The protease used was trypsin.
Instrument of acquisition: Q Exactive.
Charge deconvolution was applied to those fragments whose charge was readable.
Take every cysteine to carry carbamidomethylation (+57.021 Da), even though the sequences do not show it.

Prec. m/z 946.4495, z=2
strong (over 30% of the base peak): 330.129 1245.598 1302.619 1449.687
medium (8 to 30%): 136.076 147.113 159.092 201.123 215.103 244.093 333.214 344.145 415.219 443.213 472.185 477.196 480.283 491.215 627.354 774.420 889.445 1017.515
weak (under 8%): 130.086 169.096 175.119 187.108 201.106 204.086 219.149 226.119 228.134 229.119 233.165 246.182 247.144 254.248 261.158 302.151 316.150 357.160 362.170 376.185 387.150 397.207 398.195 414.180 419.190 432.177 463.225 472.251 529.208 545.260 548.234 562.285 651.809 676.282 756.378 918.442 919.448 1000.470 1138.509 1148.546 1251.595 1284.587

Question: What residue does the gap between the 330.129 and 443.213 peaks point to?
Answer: The peaks are 113.084 apart, matching leucine or isoleucine (L/I) with residue mass 113.084.

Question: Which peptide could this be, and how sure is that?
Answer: VDDIFGPMQDFFFSVK
Reliability: 99%

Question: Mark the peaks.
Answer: 130.086 is y1-NH3, 147.113 is y1, 187.108 is a2, 201.123 is internal-DI-CO, 215.103 is b2, 229.119 is internal-DI, 233.165 is internal-IF-CO, 244.093 is internal-QD, 246.182 is y2, 261.158 is internal-IF, 302.151 is internal-FGP, 330.129 is b3, 333.214 is y3, 344.145 is internal-DDI, 357.160 is internal-PMQ, 376.185 is internal-DIF, 414.180 is internal-GPMQ, 415.219 is a4, 443.213 is b4, 472.185 is internal-PMQD, 480.283 is y4, 491.215 is internal-DDIF, 627.354 is y5, 651.809 is y11 2+, 774.420 is y6, 889.445 is y7, 1000.470 is y8-NH3, 1148.546 is y9, 1245.598 is y10, 1302.619 is y11, 1449.687 is y12

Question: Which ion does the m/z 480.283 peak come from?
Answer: The ion y4 accounts for m/z 480.283: the last 4 residues (FSVK), charge 1+.

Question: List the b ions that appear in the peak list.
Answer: b2, b3 and b4.